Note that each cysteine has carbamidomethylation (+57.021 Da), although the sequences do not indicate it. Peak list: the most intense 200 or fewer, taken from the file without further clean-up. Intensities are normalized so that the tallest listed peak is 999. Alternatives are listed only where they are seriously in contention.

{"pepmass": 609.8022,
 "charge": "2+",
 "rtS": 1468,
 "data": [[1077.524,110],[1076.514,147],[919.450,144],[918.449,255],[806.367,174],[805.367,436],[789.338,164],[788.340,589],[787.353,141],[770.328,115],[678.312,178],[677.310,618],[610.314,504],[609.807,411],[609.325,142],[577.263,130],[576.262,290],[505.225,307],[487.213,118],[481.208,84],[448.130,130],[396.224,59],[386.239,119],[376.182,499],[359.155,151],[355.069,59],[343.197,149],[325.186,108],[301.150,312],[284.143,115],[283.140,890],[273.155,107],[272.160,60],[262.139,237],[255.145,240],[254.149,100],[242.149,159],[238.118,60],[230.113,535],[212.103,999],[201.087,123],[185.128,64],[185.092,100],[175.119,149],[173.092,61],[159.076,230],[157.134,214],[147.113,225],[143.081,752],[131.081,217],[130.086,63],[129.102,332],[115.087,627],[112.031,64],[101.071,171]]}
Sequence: AASAIQTAENDK
Conf.: 99%
Modified residues: none
Calculated mass: 1217.5888 Da
Source protein: Band 7 protein (SEA0027, Q54704)
Protein's organism: Synechococcus elongatus
Observed mass: 1217.590 Da
Termini: one end was not made by the enzyme
Order taken from the database: none
Assigned peaks: 101.071 (imm Q), 115.087 (a2), 129.102 (y1-H2O), 130.086 (y1-NH3), 131.081 (AS-CO internal), 143.081 (b2), 147.113 (y1), 157.134 (AI-CO internal), 159.076 (AS internal), 173.092 (TA internal), 185.128 (AI internal), 201.087 (AE internal), 212.103 (b3-H2O), 230.113 (b3), 242.149 (IQ internal), 254.149 (SAI-H2O internal), 262.139 (y2), 272.160 (SAI internal), 273.155 (a4), 283.140 (b4-H2O), 284.143 (b4-H2O M+1), 301.150 (b4), 325.186 (IQT-H2O internal), 343.197 (IQT internal), 359.155 (y3-NH3), 376.182 (y3), 396.224 (b5-H2O), 487.213 (y4-H2O), 505.225 (y4), 576.262 (y5), 577.263 (y5 M+1), 677.310 (y6), 678.312 (y6 M+1), 787.353 (y7-H2O), 788.340 (y7-NH3), 789.338 (y7-NH3 M+1), 805.367 (y7), 806.367 (y7 M+1), 918.449 (y8), 919.450 (y8 M+1), 1076.514 (y10), 1077.524 (y10 M+1)

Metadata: Sample from Synechococcus elongatus PCC 7942 = FACHB-805. Sample conditions: strain: PCC 7942; material: isolated thylakoid membranes; genotype: wild type; medium: BG11; treatment: growth light (40 µmol photons m-2 s-1); time: 14 days. Proteolytic enzyme: trypsin. Run on Q Exactive.